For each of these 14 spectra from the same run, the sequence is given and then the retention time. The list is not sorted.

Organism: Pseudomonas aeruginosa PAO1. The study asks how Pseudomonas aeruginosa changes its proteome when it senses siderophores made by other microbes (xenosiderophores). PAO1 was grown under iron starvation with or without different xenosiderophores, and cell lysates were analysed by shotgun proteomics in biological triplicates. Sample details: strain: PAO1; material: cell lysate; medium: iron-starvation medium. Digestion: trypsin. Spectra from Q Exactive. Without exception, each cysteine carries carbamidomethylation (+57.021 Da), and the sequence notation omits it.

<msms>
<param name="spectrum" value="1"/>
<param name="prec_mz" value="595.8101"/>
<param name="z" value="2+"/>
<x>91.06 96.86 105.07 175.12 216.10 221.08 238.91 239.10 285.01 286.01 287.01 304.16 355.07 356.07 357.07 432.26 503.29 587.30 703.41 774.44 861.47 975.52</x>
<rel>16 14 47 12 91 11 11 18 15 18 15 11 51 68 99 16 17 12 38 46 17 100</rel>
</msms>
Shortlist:
#1 SQNSASIAKER	near certain, 99%
Peak identities: y1 175.12, b2 216.10, y2 304.16, y3 432.26, y4 503.29, prec-NH3(2+) 587.30, y6 703.41, y7 774.44, y8 861.47, y9 975.52
RT: 23.0 min

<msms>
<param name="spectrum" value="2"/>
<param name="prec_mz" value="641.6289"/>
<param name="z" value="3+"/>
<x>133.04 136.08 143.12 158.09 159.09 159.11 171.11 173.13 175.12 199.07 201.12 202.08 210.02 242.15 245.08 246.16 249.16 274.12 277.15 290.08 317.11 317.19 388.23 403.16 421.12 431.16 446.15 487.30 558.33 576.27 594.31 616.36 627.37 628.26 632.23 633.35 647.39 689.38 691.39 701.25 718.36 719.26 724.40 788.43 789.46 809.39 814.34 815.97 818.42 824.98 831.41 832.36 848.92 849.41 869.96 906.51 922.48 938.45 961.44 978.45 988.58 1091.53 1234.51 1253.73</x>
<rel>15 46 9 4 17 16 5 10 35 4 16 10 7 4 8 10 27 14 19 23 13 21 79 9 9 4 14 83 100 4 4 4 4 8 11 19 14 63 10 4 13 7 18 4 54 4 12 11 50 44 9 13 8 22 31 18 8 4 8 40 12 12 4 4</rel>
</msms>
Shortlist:
#1 SNDEWSILCEMAVAAAR	near certain, 99%
Peak identities: immonium C(cam) 133.04, int AV-CO 143.12, y1-NH3 158.09, immonium W 159.09, int AV 171.11, int SI-CO 173.13, y1 175.12, int SI 201.12, b2 202.08, int AVA 242.15, int DE 245.08, y2 246.16, int WS 274.12, int CE 290.08, b3 317.11, y3 317.19, y4 388.23, int EWS 403.16, int CEM 421.12, int DEW 431.16, b4 446.15, y5 487.30, y6 558.33, b5 632.23, y7 689.38, b6-H2O 701.25, b6 719.26, b7-H2O 814.34, y8 818.42, y9 978.45, y10 1091.53
RT: 126.8 min

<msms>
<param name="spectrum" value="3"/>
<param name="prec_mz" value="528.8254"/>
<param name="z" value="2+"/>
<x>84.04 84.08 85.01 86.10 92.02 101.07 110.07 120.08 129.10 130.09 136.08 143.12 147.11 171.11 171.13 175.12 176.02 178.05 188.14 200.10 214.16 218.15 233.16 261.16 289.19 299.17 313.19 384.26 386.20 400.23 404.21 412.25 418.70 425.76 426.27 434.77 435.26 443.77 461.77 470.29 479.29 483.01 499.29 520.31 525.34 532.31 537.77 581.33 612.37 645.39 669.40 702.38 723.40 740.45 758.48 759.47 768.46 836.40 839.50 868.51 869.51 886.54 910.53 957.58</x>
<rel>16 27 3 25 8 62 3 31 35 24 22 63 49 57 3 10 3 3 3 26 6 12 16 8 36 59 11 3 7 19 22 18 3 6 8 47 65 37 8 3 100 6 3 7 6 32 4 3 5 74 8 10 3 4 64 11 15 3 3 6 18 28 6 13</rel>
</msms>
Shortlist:
#1 VAQLLKDAAK	near certain, 99%
Peak identities: immonium Q-NH3 84.04, immonium K-NH3 84.08, immonium L/I 86.10, immonium Q 101.07, y1-H2O 129.10, y1-NH3 130.09, a2 143.12, y1 147.11, b2 171.11, int AQ 200.10, y2 218.15, y3 289.19, b3 299.17, int AQL 313.19, a4 384.26, y4-H2O 386.20, y4 404.21, b4 412.25, int AQLL 426.27, y8-H2O(2+) 434.77, y8-NH3(2+) 435.26, y8(2+) 443.77, int LLKD 470.29, y9(2+) 479.29, prec-NH3(2+) 520.31, b5 525.34, y5 532.31, y6 645.39, y7 758.48, b7 768.46, b8 839.50, y8-NH3 869.51, y8 886.54, b9 910.53, y9 957.58
RT: 56.4 min

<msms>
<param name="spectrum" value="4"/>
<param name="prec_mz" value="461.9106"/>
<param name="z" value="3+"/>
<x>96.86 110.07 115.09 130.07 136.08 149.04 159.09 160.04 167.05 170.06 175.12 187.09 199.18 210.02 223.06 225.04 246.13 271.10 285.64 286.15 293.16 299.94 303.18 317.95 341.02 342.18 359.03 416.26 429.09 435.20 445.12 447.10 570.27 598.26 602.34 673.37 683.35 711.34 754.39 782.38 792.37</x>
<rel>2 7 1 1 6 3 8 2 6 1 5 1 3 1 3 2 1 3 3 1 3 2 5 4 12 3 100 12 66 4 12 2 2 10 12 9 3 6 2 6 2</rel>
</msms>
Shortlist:
#1 YRDYIAWLQR	near certain, 99%
Peak identities: immonium Y 136.08, immonium W 159.09, y1 175.12, y2-NH3 286.15, y4-NH3(2+) 293.16, y2 303.18, y3 416.26, b3 435.20, a4 570.27, b4 598.26, y4 602.34, y5 673.37, a5 683.35, b5 711.34, a6 754.39, b6 782.38
RT: 126.4 min

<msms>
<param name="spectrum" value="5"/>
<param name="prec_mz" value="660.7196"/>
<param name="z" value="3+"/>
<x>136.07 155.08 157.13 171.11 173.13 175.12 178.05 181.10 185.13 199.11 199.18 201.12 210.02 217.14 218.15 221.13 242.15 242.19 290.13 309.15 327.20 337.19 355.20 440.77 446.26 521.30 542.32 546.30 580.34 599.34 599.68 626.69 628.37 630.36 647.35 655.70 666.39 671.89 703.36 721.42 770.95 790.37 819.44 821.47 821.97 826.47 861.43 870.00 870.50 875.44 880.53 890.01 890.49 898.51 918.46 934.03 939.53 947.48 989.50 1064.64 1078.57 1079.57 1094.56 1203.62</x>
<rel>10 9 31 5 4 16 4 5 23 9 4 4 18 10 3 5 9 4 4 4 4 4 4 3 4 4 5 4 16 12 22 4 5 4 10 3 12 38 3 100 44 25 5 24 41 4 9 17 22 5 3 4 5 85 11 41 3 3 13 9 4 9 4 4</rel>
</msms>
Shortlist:
#1 LAGPTVVSMRPLKAAEAIR	near certain, 99%
Peak identities: int GP 155.08, a2 157.13, int PT-CO 171.11, int TV-CO 173.13, y1 175.12, int PT-H2O 181.10, b2 185.13, int PT 199.11, int TV 201.12, b3 242.15, int LK 242.19, int GPTV 355.20, b6-H2O 521.30, y16(3+) 580.34, y17(3+) 599.34, y17(3+) isotope 599.68, y11(2+) 628.37, y6 630.36, y12(2+) 671.89, y13(2+) 721.42, y14(2+) 770.95, y15(2+) 821.47, y15(2+) isotope 821.97, y16(2+) 870.00, y16(2+) isotope 870.50, y17-NH3(2+) 890.01, y17(2+) 898.51, y18(2+) 934.03
RT: 115.2 min

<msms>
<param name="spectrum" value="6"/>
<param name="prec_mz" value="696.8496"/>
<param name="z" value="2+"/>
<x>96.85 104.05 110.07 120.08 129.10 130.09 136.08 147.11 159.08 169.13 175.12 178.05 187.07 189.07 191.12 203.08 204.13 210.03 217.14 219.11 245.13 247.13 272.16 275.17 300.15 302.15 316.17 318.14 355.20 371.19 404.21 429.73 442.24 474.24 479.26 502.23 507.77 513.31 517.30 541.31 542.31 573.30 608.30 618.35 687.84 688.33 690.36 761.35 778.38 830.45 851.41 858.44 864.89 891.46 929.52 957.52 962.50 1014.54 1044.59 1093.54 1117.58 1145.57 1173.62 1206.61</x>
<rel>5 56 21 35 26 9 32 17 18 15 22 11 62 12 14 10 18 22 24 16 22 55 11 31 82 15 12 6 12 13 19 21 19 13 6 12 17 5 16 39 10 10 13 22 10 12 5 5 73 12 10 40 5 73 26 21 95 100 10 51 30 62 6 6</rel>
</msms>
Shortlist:
#1 GELMALCTLEAGK	near certain, 99%
Peak identities: immonium M 104.05, y1-H2O 129.10, y1-NH3 130.09, y1 147.11, a2 159.08, b2 187.07, int MA 203.08, y2 204.13, int LM-CO 217.14, int LM 245.13, a3 272.16, y3 275.17, b3 300.15, int LMA 316.17, int LEAG 371.19, y4 404.21, a5 474.24, b5 502.23, y5 517.30, y6 618.35, prec-H2O(2+) 687.84, prec-NH3(2+) 688.33, y7-NH3 761.35, y7 778.38, y8 891.46, y9 962.50, y10 1093.54, y11 1206.61
RT: 102.2 min

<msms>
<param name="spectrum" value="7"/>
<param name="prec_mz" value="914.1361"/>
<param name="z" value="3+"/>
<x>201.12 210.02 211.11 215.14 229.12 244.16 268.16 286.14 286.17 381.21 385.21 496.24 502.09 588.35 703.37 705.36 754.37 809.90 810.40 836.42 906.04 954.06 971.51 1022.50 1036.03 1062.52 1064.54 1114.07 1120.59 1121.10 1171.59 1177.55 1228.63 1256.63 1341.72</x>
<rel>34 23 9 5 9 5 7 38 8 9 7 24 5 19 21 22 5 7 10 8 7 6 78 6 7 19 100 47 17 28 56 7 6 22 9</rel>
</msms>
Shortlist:
#1 EVGLDVGEPLLGRDIDLMDDATLQR	near certain, 99%
Peak identities: a2 201.12, b2-H2O 211.11, int TL 215.14, b2 229.12, b3 286.14, b4-H2O 381.21, int VGLD 385.21, b5-H2O 496.24, y5 588.35, y6 703.37, y14(2+) 809.90, y14(2+) isotope 810.40, y17(2+) 971.51, y18(2+) 1036.03, y9 1062.52, y19(2+) 1064.54, y20(2+) 1114.07, y21(2+) 1171.59, y10 1177.55, y23(2+) 1256.63
RT: 124.0 min

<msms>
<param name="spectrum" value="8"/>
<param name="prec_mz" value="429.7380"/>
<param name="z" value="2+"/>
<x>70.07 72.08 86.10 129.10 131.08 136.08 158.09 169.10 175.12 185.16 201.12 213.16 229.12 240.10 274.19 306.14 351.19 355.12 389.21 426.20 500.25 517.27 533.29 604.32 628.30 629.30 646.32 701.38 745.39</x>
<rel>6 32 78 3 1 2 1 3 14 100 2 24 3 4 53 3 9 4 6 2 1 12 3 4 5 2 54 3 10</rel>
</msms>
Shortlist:
#1 LVEQDVR	near certain, 99%
Peak identities: immonium V 72.08, immonium L/I 86.10, y1-NH3 158.09, y1 175.12, a2 185.16, int VE-CO 201.12, b2 213.16, int VE 229.12, y2 274.19, y3 389.21, y4-NH3 500.25, y4 517.27, y5-H2O 628.30, y5 646.32, y6 745.39
RT: 36.4 min

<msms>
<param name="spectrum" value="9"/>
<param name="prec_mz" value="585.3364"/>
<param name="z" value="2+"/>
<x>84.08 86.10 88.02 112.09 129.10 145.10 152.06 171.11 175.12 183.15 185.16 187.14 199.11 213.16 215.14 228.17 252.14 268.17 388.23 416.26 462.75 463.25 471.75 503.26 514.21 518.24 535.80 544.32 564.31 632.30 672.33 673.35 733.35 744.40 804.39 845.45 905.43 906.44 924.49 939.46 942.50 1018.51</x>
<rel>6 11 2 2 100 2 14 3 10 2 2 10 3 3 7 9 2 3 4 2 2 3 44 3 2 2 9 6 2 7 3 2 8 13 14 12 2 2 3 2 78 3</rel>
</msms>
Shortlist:
#1 VKPTAEQIQR	near certain, 99%
Peak identities: immonium K-NH3 84.08, immonium L/I 86.10, immonium R-NH3 112.09, int PT-CO 171.11, y1 175.12, int PT 199.11, b2 228.17, y3 416.26, y8-H2O(2+) 462.75, y8-NH3(2+) 463.25, y8(2+) 471.75, y9(2+) 535.80, y4 544.32, y6 744.40, y7 845.45, y8-H2O 924.49, y8 942.50
RT: 34.9 min

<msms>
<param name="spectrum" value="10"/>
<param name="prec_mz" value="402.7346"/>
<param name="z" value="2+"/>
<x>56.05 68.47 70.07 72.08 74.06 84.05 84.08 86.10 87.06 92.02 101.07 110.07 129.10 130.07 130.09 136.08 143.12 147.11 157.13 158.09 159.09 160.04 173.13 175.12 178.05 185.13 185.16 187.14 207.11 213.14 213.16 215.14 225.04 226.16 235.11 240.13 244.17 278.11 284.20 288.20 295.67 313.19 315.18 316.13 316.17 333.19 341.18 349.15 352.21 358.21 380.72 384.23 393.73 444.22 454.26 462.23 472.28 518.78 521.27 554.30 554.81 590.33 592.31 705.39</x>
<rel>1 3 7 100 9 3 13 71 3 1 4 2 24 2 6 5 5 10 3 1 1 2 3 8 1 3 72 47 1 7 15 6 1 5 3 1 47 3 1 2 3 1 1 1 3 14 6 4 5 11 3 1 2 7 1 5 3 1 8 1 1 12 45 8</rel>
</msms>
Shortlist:
#1 VLAYNPK	near certain, 99%
Peak identities: immonium P 70.07, immonium V 72.08, immonium K-NH3 84.08, immonium L/I 86.10, immonium N 87.06, y1-H2O 129.10, y1-NH3 130.09, immonium Y 136.08, y1 147.11, int LA-CO 157.13, int LA 185.13, a2 185.16, int AY-CO 207.11, b2 213.16, y2-H2O 226.16, int AY 235.11, y2 244.17, int YN 278.11, b3 284.20, y3-NH3 341.18, int AYN 349.15, y3 358.21, prec-H2O(2+) 393.73, int LAYN 462.23, y4 521.27, y5 592.31, y6 705.39
RT: 44.8 min

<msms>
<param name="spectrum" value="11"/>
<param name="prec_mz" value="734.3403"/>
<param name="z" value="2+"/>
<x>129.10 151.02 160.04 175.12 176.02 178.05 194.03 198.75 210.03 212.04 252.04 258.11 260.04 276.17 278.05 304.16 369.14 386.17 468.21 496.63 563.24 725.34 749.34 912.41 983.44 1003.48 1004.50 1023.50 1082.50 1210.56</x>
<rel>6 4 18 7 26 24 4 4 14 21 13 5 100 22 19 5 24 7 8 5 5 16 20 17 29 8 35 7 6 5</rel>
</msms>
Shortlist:
#1 QEQVAYSVGDDTR	near certain, 99%
Peak identities: y1 175.12, b2 258.11, y2 276.17, b3-NH3 369.14, b3 386.17, b4-NH3 468.21, y5 563.24, prec-H2O(2+) 725.34, y7 749.34, y8 912.41, y9 983.44
RT: 58.7 min

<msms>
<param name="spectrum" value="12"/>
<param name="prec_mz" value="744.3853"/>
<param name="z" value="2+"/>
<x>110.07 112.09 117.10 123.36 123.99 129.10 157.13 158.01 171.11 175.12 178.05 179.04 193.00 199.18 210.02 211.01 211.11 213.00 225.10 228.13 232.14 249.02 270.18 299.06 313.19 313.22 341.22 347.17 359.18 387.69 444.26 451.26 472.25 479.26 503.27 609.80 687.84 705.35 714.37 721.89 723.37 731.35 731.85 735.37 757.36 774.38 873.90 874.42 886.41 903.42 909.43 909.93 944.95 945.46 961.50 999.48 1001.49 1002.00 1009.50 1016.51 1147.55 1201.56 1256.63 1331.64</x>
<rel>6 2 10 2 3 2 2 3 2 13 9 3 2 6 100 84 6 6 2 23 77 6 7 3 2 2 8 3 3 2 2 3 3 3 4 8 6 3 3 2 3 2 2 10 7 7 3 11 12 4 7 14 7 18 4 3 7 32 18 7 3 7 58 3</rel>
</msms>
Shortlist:
#1 IGVAMIEAAERDGR	near certain, 99%
Peak identities: immonium R-NH3 112.09, b2 171.11, y1 175.12, int GVA 228.13, y2 232.14, b3 270.18, a4 313.22, b4 341.22, y3 347.17, int GVAM 359.18, y7(2+) 387.69, a5 444.26, b5 472.25, y4 503.27, y11(2+) 609.80, y13(2+) 687.84, prec-H2O(2+) 735.37, y7-NH3 757.36, y7 774.38, y8-NH3 886.41, y8 903.42, y9-NH3 999.48, y9 1016.51, y10 1147.55, y11-NH3 1201.56, b12 1256.63
RT: 94.2 min

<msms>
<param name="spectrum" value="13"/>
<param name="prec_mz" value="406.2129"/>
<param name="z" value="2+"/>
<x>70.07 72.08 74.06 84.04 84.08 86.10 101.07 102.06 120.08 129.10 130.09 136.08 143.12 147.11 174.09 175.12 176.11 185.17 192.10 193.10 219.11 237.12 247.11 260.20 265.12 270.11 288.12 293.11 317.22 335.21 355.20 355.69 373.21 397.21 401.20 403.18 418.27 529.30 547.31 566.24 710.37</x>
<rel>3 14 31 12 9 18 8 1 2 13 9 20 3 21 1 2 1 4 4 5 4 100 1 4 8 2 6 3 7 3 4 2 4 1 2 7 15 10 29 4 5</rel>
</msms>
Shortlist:
#1 TYETGIK	near certain, 99%
Peak identities: a1 74.06, immonium E-H2O 84.04, immonium K-NH3 84.08, immonium L/I 86.10, immonium E 102.06, y1-H2O 129.10, y1-NH3 130.09, immonium Y 136.08, y1 147.11, a2 237.12, b2-H2O 247.11, y2 260.20, b2 265.12, int ETG-H2O 270.11, int ETG 288.12, int YE 293.11, y3 317.22, y6(2+) 355.69, prec-H2O(2+) 397.21, int ETGI 401.20, y4 418.27, y5-H2O 529.30, y5 547.31, y6 710.37
RT: 36.9 min

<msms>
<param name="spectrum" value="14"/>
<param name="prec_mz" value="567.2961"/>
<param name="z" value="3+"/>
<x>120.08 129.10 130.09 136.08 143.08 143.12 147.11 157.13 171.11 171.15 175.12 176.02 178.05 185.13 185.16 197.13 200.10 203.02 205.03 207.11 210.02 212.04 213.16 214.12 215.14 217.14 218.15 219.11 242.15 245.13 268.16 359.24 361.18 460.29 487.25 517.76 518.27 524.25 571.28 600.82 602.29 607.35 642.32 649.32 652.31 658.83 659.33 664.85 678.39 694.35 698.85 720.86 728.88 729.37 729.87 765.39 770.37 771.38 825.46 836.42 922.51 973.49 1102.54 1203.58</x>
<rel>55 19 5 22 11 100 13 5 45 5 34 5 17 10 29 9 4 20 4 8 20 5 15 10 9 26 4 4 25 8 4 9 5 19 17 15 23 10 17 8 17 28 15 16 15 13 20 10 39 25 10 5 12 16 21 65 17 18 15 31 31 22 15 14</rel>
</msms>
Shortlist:
#1 GIAAALTEHALQYADR	near certain, 99%
Peak identities: immonium Y 136.08, int AA 143.08, a2 143.12, int IA-CO 157.13, b2 171.11, y1 175.12, int IA 185.13, int LT-H2O 197.13, int AAA 214.12, int LT 215.14, b3 242.15, y3 361.18, y8(2+) 487.25, y4 524.25, y10(2+) 602.29, y5 652.31, y11(2+) 658.83, y11(2+) isotope 659.33, y12(2+) 694.35, y13-H2O(2+) 720.86, y13(2+) 729.87, y6 765.39, y7 836.42, y8 973.49, y9 1102.54, y10 1203.58
Likely interfering peptide: VIAYDDTPFAFTALR, 3+, precursor 567.29. Ions: b2 213.16, y3 359.24, y4 460.29, y5 607.35, y6 678.39, y7 825.46, y8 922.51
RT: 120.2 min